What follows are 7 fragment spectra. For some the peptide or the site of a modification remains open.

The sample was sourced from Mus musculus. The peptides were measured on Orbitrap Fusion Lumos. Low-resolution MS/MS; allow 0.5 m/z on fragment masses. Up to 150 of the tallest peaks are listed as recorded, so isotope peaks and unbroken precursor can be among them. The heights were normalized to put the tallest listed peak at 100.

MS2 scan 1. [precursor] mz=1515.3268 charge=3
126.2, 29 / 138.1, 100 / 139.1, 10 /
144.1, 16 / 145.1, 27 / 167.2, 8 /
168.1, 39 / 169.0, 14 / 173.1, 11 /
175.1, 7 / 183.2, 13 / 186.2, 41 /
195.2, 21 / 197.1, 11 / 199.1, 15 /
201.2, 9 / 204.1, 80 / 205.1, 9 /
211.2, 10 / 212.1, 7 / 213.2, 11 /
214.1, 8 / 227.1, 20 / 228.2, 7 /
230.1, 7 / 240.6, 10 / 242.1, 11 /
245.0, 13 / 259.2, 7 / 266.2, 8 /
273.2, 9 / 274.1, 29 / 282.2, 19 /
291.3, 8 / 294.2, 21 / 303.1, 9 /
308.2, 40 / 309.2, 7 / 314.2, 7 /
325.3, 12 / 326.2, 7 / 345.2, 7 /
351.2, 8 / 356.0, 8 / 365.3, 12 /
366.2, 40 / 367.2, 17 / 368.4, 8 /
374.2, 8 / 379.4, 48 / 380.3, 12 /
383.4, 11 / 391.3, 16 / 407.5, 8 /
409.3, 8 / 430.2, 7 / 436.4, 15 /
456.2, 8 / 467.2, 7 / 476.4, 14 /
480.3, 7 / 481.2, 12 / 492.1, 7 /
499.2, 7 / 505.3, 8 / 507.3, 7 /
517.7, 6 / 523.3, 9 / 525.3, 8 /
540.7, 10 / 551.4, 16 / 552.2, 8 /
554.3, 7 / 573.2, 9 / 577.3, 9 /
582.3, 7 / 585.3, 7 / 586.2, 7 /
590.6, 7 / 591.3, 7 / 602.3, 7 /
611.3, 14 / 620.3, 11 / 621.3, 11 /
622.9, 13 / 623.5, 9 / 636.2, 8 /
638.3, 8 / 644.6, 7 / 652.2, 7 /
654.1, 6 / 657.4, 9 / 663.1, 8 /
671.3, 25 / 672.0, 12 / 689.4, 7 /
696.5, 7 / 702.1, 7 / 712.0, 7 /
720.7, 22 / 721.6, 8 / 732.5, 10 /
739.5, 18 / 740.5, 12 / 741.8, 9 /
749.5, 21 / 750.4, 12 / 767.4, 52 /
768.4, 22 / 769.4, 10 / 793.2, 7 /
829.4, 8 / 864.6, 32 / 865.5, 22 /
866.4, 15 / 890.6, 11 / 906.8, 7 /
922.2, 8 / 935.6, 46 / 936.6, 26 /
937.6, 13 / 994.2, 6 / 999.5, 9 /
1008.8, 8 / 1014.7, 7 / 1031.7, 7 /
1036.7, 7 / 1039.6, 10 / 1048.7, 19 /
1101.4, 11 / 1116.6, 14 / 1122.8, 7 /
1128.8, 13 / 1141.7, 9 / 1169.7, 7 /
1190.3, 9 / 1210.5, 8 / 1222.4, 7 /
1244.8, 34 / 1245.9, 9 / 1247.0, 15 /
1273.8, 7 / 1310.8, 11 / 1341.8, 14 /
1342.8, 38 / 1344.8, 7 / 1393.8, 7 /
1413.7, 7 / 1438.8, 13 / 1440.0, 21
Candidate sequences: not identified

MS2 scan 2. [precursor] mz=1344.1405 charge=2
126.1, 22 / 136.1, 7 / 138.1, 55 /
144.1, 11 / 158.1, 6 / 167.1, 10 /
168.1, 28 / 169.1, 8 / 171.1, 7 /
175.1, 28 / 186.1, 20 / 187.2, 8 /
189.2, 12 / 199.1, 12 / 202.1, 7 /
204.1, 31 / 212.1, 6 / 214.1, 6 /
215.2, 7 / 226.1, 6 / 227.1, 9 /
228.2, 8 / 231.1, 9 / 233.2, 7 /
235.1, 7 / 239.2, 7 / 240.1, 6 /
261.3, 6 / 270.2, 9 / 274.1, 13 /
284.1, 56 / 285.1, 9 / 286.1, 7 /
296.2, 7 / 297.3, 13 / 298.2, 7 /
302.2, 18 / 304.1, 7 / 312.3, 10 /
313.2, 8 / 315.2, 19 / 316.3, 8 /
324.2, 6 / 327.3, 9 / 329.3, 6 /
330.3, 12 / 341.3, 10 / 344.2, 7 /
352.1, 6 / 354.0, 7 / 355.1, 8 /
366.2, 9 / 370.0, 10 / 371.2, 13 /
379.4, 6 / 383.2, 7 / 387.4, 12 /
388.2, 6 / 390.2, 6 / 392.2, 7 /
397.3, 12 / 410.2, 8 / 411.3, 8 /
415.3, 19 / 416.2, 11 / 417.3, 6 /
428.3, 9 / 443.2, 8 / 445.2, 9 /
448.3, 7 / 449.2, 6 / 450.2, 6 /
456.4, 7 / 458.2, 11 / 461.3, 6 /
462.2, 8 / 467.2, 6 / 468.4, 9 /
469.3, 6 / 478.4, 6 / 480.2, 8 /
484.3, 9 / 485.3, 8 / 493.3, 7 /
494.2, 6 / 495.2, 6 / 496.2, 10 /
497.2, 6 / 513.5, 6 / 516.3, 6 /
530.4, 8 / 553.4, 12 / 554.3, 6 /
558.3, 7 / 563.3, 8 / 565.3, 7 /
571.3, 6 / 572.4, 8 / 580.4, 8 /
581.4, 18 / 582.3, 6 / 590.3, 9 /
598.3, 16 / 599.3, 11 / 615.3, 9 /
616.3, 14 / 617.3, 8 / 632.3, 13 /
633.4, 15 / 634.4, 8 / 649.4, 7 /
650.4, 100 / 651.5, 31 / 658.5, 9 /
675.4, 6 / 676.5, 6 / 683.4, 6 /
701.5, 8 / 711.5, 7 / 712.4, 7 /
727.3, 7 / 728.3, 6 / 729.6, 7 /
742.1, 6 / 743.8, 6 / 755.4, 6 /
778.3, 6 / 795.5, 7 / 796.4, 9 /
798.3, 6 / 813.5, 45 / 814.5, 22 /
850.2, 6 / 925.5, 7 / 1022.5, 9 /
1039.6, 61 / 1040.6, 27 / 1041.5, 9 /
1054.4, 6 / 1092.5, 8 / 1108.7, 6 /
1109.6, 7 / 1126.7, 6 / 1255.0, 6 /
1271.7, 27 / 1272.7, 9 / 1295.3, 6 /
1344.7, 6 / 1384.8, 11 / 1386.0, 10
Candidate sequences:
1. STLINSLFLTDLYS(+79.97)PEYPGPSHR (prob. 65%)
2. STLINSLFLT(+79.97)DLYSPEYPGPSHR (prob. 35%)
Peak identities (top candidate):
m/z 136.1: imm Y
m/z 158.1: y1-NH3
m/z 171.1: b2-H2O
m/z 175.1: y1
m/z 189.2: b2
m/z 284.1: b3-H2O
m/z 302.2: b3
m/z 312.3: y2
m/z 387.4: a4
m/z 397.3: b4-H2O
m/z 415.3: b4
m/z 496.2: y4
m/z 553.4: y5
m/z 598.3: b6-H2O
m/z 616.3: b6
m/z 632.3: y6-H2O
m/z 650.4: y6
m/z 651.5: y6 iso1
m/z 701.5: a7
m/z 711.5: b7-H2O
m/z 795.5: y7-H2O
m/z 796.4: y7-NH3
m/z 813.5: y7
m/z 814.5: y7 iso1
m/z 925.5: y8-NH3
m/z 1022.5: y9-NH3
m/z 1039.6: y9
m/z 1040.6: y9 iso1
m/z 1108.7: y10-H3PO4

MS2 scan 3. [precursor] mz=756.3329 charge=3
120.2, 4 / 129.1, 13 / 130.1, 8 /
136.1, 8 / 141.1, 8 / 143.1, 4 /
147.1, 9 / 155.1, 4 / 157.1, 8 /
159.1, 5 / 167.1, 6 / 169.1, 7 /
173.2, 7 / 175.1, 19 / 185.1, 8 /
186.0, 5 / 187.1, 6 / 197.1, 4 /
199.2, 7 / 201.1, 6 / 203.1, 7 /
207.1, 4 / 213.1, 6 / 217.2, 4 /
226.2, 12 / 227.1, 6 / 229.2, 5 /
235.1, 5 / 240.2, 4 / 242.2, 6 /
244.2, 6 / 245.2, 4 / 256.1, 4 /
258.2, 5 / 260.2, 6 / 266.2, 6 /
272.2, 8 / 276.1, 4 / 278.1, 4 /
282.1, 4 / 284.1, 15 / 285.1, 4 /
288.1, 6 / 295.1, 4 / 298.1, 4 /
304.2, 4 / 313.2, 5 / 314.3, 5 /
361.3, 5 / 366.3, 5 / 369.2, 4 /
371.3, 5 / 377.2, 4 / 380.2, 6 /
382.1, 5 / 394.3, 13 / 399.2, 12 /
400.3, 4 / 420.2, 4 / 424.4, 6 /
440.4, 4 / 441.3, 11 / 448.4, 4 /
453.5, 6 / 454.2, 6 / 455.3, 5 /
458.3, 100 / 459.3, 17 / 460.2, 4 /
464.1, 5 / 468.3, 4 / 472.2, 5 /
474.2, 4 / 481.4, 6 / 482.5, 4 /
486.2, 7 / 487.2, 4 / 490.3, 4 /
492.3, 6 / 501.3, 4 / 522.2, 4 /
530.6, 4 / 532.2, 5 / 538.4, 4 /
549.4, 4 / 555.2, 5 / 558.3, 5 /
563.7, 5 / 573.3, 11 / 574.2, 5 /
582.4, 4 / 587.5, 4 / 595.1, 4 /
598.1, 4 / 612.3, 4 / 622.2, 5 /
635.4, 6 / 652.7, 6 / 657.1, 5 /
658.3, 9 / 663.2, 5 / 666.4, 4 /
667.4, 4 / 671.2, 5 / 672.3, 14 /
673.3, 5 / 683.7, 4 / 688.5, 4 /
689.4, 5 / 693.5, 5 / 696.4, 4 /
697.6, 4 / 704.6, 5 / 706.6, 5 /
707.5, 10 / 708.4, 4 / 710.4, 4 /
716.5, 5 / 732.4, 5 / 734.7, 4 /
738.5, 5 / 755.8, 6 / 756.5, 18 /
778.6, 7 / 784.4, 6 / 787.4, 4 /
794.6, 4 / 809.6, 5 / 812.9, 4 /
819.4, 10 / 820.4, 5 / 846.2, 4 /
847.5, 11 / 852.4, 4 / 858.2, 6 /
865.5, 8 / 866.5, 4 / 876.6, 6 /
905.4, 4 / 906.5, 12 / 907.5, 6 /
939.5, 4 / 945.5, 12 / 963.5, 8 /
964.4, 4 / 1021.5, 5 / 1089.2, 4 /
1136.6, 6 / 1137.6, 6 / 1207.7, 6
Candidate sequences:
1. KPS(+79.97)VPDTASPADDSFVDPGER (prob. 75%)
2. KPSVPDT(+79.97)ASPADDSFVDPGER (prob. 10%)
3. KPSVPDTAS(+79.97)PADDSFVDPGER (prob. 10%)
Peak identities (top candidate):
m/z 120.2: imm F
m/z 157.1: y1-H2O
m/z 175.1: y1
m/z 226.2: b2
m/z 304.2: y2
m/z 361.3: y3
m/z 394.3: b4-H3PO4
m/z 441.3: y4-NH3
m/z 458.3: y4
m/z 459.3: y4 iso1
m/z 492.3: b4
m/z 573.3: y5
m/z 574.2: y5 iso1
m/z 672.3: y6
m/z 673.3: y6 iso1
m/z 707.5: b7-H3PO4
m/z 708.4: b7-H3PO4 iso1
m/z 819.4: y7
m/z 820.4: y7 iso1
m/z 865.5: b9-H3PO4
m/z 866.5: b9-H3PO4 iso1
m/z 906.5: y8
m/z 907.5: y8 iso1
m/z 963.5: b9
m/z 964.4: b9 iso1
m/z 1136.6: y10

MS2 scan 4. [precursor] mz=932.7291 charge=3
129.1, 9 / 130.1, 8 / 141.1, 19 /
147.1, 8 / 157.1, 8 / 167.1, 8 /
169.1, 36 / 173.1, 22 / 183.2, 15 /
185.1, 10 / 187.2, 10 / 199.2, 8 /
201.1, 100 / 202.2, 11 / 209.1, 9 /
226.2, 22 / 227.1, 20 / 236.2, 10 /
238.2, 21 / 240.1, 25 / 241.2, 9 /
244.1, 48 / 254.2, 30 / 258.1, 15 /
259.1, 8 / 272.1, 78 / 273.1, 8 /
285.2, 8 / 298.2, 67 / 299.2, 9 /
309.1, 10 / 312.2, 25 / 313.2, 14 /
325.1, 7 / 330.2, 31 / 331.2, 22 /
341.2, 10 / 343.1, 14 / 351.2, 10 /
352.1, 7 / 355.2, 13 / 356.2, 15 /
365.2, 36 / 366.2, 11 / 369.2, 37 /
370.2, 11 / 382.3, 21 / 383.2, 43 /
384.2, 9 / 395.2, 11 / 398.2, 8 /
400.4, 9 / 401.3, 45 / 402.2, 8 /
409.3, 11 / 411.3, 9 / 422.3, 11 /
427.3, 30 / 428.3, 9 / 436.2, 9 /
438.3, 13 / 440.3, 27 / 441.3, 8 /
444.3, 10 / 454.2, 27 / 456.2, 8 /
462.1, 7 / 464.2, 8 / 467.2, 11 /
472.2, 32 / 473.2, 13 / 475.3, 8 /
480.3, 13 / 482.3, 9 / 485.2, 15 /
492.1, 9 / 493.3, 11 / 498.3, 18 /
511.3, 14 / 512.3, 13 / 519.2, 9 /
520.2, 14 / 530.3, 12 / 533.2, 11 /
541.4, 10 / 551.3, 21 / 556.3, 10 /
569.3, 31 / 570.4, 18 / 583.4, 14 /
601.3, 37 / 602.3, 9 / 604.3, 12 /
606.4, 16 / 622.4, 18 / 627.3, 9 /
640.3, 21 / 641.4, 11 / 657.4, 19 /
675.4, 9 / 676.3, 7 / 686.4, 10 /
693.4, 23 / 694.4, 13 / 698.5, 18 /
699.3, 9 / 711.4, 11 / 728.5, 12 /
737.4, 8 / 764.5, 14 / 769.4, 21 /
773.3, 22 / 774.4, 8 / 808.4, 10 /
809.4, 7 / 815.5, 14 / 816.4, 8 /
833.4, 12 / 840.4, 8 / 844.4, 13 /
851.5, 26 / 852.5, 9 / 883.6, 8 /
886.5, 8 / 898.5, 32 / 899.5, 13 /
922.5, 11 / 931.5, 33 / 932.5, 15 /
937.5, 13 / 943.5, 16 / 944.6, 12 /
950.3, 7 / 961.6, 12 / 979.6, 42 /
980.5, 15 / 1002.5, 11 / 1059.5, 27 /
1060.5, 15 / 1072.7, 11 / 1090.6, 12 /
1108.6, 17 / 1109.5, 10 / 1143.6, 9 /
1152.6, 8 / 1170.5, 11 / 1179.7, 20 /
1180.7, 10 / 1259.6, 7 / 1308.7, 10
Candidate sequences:
1. EAAEAEPAEPSS(+79.97)PAAEAEGASASSTSSPK (prob. 75%)
2. EAAEAEPAEPS(+79.97)SPAAEAEGASASSTSSPK (prob. 25%)
Peak identities (top candidate):
m/z 147.1: y1
m/z 173.1: a2
m/z 183.2: b2-H2O
m/z 201.1: b2
m/z 244.1: y2 or a3
m/z 254.2: b3-H2O
m/z 272.1: b3
m/z 331.2: y3
m/z 383.2: b4-H2O
m/z 384.2: b4-H2O iso1
m/z 401.3: b4
m/z 402.2: b4 iso1
m/z 472.2: b5
m/z 473.2: b5 iso1
m/z 583.4: b6-H2O
m/z 601.3: b6
m/z 602.3: b6 iso1
m/z 606.4: y6
m/z 675.4: y7-H2O
m/z 693.4: y7
m/z 694.4: y7 iso1
m/z 698.5: b7
m/z 699.3: b7 iso1
m/z 764.5: y8
m/z 769.4: b8
m/z 833.4: y9-H2O
m/z 851.5: y9
m/z 852.5: y9 iso1
m/z 898.5: b9
m/z 899.5: b9 iso1
m/z 922.5: y10
m/z 950.3: y20++
m/z 979.6: y11
m/z 980.5: y11 iso1
m/z 1108.6: y12
m/z 1109.5: y12 iso1
m/z 1179.7: y13
m/z 1180.7: y13 iso1
m/z 1308.7: y14

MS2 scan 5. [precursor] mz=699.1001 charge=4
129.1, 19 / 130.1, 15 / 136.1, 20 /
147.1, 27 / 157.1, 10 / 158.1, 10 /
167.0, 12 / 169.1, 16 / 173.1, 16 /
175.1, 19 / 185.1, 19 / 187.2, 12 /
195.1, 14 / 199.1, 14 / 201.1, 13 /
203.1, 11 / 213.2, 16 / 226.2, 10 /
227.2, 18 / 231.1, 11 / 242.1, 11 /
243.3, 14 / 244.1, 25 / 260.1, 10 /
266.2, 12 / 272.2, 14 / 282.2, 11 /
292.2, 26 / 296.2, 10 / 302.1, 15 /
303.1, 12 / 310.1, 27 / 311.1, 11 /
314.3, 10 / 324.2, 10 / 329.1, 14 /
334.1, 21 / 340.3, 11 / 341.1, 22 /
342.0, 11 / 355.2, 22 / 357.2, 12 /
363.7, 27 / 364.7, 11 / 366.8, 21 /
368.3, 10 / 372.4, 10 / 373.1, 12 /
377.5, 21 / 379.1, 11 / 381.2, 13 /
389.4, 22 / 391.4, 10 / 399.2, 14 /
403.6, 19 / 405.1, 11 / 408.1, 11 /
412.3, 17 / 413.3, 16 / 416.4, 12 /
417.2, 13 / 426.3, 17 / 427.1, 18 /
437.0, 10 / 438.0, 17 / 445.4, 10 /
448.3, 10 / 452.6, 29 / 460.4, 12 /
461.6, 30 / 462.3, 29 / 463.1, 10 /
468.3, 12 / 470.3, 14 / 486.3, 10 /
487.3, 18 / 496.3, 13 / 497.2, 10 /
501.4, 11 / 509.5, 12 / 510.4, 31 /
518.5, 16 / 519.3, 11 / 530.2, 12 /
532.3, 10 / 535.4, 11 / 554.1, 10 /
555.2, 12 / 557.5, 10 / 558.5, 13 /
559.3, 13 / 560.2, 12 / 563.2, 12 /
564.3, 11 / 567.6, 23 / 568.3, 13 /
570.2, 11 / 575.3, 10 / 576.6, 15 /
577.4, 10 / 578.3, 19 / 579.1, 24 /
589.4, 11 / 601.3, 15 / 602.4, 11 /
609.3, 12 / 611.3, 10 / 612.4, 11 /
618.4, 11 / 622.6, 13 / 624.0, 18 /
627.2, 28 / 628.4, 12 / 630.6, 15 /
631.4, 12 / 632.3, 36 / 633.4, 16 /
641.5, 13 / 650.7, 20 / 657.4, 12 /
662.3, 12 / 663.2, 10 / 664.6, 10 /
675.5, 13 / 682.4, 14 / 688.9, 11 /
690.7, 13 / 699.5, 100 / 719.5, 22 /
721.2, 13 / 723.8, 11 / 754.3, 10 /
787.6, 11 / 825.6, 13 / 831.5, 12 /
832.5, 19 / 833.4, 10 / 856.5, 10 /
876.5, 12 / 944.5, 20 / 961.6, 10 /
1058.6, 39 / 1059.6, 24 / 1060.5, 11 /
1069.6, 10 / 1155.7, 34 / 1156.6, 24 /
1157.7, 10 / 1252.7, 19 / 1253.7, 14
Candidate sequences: not identified

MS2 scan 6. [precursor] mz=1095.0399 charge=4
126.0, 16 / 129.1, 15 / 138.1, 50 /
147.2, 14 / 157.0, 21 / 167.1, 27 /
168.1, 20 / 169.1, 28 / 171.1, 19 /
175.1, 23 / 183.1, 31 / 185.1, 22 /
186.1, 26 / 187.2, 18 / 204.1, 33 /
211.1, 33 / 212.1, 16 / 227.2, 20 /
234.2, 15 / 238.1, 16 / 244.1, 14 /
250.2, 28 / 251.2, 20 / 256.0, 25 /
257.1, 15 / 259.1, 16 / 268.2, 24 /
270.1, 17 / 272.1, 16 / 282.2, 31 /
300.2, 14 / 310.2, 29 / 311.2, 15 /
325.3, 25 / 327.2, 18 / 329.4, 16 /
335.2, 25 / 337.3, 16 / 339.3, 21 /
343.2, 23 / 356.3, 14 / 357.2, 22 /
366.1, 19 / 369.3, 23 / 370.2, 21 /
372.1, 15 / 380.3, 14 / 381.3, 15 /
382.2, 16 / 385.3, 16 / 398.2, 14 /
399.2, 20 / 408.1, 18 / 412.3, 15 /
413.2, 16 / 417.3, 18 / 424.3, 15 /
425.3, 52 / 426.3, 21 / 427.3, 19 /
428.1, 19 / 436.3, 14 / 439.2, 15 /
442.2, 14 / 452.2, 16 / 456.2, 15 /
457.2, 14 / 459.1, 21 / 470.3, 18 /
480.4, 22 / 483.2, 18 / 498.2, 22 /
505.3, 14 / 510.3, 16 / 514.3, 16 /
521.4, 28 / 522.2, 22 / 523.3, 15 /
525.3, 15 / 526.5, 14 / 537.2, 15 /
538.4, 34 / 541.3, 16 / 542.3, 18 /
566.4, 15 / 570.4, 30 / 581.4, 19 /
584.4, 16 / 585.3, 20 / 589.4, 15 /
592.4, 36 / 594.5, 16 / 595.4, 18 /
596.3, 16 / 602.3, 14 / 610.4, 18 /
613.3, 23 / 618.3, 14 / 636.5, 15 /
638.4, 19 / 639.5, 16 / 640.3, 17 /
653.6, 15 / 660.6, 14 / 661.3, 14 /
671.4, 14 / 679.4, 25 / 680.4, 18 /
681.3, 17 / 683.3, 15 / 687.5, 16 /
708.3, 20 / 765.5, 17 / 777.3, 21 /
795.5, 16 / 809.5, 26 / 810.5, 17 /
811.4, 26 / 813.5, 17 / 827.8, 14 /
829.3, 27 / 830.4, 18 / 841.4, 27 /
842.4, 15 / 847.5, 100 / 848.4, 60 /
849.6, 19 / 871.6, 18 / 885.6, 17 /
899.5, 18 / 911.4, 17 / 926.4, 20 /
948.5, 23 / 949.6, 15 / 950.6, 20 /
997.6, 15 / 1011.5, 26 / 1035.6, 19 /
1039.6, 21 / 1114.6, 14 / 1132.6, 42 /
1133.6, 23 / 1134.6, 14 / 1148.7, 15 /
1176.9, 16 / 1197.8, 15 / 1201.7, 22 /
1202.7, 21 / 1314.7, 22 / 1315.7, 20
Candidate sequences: unassigned

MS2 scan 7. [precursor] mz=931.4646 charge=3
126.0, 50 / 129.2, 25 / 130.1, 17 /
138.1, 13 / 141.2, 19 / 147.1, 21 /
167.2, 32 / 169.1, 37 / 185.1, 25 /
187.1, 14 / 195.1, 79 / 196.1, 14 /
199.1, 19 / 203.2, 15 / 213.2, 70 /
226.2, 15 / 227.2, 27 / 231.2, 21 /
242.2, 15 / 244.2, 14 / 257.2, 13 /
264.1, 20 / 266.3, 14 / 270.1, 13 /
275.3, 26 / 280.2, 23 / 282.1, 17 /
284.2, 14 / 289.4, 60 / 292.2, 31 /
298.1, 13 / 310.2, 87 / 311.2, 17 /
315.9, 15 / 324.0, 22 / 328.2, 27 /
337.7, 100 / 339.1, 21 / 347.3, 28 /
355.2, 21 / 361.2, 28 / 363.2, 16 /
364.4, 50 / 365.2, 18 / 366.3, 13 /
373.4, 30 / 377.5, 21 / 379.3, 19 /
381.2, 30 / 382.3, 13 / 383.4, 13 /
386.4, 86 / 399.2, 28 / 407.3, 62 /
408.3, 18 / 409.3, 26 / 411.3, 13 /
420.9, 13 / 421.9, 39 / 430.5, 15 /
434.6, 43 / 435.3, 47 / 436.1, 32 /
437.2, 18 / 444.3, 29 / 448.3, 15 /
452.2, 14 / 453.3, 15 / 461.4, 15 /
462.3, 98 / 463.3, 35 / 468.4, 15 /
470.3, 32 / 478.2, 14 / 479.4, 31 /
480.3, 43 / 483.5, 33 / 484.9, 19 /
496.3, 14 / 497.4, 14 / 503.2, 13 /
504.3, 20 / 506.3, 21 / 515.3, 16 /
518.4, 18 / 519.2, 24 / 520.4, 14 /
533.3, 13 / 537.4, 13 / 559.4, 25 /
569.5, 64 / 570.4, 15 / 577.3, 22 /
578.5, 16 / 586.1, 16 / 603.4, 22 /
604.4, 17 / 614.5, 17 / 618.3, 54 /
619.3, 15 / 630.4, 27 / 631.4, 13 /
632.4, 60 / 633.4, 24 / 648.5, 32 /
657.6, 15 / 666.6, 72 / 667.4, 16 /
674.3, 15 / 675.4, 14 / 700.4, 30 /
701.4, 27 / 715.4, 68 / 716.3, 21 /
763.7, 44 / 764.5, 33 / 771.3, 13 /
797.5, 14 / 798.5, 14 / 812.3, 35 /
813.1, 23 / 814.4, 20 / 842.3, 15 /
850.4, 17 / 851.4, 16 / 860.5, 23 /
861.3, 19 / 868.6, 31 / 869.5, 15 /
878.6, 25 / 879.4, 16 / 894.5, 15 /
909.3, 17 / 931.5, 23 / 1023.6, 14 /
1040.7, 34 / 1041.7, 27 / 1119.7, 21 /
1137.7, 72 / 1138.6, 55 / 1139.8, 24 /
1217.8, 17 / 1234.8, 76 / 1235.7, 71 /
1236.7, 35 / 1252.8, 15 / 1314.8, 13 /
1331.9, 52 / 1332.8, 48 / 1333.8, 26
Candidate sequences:
1. ETPAPPPSTPPPPPPPPPEIS(+79.97)PSTSLK (prob. 98%)
Monoisotopic mass: 2791.3721 Da
Intensity explained: 16%
Order not shown by the fragments: E1-T2, P6-T9, P15-S21, P22-S23, S25-L26
Peak identities:
m/z 129.2: y1-H2O
m/z 147.1: y1
m/z 203.2: a2
m/z 231.2: b2
m/z 328.2: b3
m/z 347.3: y3
m/z 399.2: b4
m/z 448.3: y4
m/z 496.3: b5
m/z 632.4: y6
m/z 633.4: y6 iso1
m/z 715.4: y13++
m/z 763.7: y15-H3PO4++ or y14++
m/z 812.3: y15++ or y16-H3PO4++
m/z 878.6: b9
m/z 879.4: b9 iso1
m/z 1040.7: y10-H3PO4
m/z 1137.7: y11-H3PO4
m/z 1234.8: y12-H3PO4